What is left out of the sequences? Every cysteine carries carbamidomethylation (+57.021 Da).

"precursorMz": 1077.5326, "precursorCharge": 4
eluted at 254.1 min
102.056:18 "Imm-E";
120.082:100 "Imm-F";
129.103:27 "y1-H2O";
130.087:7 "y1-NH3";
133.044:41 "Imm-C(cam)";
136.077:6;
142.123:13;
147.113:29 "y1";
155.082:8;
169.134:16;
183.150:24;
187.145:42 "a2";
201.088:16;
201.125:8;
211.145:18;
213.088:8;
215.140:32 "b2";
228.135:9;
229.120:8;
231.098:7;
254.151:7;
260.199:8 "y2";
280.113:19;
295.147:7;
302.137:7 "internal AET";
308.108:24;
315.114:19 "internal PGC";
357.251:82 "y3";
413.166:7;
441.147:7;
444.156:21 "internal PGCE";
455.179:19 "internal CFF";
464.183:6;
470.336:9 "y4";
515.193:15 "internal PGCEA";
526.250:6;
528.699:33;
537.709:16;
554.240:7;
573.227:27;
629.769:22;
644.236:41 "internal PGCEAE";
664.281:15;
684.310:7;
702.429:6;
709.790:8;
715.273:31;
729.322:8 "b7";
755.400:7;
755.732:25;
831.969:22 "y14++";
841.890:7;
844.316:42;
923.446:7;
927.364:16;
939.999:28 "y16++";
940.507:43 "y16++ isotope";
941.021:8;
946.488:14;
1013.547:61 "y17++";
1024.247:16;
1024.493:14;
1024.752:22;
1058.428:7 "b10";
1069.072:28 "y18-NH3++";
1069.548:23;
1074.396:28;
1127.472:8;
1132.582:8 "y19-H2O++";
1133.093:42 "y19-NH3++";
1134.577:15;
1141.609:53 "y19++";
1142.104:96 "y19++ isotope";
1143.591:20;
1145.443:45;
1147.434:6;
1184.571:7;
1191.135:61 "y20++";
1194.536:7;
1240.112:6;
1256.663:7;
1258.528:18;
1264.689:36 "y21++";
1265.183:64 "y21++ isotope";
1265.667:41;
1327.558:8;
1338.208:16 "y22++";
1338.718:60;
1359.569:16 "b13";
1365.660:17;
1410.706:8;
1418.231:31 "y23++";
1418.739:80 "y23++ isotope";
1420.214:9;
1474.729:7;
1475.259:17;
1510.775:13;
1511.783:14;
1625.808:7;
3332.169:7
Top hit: LTPGCEAEAETEAICFFVQQFTDMEHNRVLEALLPLK
Match confidence: 90%
Other possibilities: none in contention
Modified residues: only the fixed ones; Calculated monoisotopic mass: 4306.0749 Da; Precursor mass error: +6.1 ppm; From protein: Fatty acid synthase (FASN, P49327); Location: 2355-2391; Organism: Homo sapiens; Residues the ladder does not order: L1-T2, P3-A7, E8-E10, T11-A13, T22-D23, M24-L33

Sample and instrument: Species of origin: Homo sapiens. Conditions of this sample: material: cell line; strain: OVCA433. Proteolysis was carried out with trypsin. Fragmentation was carried out by HCD.